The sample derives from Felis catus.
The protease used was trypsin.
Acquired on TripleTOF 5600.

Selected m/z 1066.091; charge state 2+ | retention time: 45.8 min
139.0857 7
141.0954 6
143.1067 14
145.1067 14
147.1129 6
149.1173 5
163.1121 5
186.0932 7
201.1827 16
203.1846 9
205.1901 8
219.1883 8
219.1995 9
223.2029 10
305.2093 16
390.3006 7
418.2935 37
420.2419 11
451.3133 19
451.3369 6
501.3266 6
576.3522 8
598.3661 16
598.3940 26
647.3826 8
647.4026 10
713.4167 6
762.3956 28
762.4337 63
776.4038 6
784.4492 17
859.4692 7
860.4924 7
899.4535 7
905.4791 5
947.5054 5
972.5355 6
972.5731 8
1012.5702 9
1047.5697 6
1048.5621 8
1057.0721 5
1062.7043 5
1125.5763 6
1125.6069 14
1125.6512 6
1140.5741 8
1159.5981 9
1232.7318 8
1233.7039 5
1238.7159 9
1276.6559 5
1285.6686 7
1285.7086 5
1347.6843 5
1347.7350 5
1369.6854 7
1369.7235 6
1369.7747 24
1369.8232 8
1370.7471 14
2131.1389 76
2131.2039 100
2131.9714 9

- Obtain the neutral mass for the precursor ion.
  Applying (m/z − 1.00728) × 2 yields 2130.167 Da.

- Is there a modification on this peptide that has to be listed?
  Yes, namely an iTRAQ 8-plex tag on the N-terminus and an iTRAQ 8-plex tag on K14.

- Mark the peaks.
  {"y1 +K[iTRAQ8plex]": 451.3133, "y2 +F": 598.3940, "y3 +D": 713.4167, "y4 +A": 784.4492, "y6 +ID": 1012.5702, "y9 +PIF": 1369.7747, "b1 +[iTRAQ8plex]-L": 418.2935, "b4 +TGA": 647.4026, "b5 +D": 762.4337, "b6 +P": 859.4692, "b7 +I": 972.5731, "b9 +FI": 1232.7318, "b10 +D": 1347.7350, "b2-H2O": 501.3266, "a1": 390.3006, "p-H2O++": 1057.0721, "p": 2131.2039}

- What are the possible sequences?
  [iTRAQ8plex]-LTGADPIFIDADFK[iTRAQ8plex] (0.99)

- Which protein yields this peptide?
  SURF1-like protein (SURF1, A0ABI7VTM7), residues 286 to 299.